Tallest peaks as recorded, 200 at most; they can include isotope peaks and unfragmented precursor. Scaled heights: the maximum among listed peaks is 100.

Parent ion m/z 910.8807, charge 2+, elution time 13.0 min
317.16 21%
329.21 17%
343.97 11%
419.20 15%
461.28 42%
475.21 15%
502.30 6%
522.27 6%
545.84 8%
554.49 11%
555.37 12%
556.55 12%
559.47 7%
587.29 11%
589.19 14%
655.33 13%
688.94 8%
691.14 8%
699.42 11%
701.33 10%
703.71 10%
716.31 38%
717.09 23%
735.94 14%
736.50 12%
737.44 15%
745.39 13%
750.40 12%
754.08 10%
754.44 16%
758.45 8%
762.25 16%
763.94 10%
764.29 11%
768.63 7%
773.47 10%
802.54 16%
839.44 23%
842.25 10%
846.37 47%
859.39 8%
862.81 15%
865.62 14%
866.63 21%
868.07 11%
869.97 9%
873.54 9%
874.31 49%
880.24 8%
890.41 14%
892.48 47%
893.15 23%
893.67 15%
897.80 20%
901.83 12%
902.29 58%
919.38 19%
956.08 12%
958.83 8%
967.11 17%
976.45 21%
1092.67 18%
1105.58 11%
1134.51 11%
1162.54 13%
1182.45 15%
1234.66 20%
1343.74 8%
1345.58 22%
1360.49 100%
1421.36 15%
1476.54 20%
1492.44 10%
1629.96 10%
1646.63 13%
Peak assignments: 317.16 = y3; 461.28 = y5; 919.38 = y10; 976.45 = y11; 1105.58 = y12; 1234.66 = y13; 329.21 = b3; 587.29 = b5; 716.31 = b6; 1360.49 = b13; 1646.63 = b17; 1345.58 = y14-H2O; 874.31 = a8; 1476.54 = a15; 901.83 = parent-H2O++
Peptide: RGDEEEEGANGTDGSAAR (fairly confident)
Monoisotopic mass: 1819.7569 Da; Precursor error: -5.5 ppm; Bond coverage: 8 of 17; Protein: Histone deacetylase complex subunit SAP30 Sin3 binding domain-containing protein (AB1Y20_000662, A0AB34K622); Measured neutral mass: 1819.747 Da; Residues whose order the peaks leave open: R1-D3, A9-D13, G14-S15

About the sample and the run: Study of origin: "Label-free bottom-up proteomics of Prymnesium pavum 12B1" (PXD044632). The sample material stems from Prymnesium parvum. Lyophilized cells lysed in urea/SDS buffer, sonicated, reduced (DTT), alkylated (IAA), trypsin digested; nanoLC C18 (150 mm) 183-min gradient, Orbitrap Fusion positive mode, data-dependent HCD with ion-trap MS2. Proteins were digested with trypsin. Instrument: Orbitrap Fusion (fragmentation by CID). Fragment tolerance: 0.5 m/z.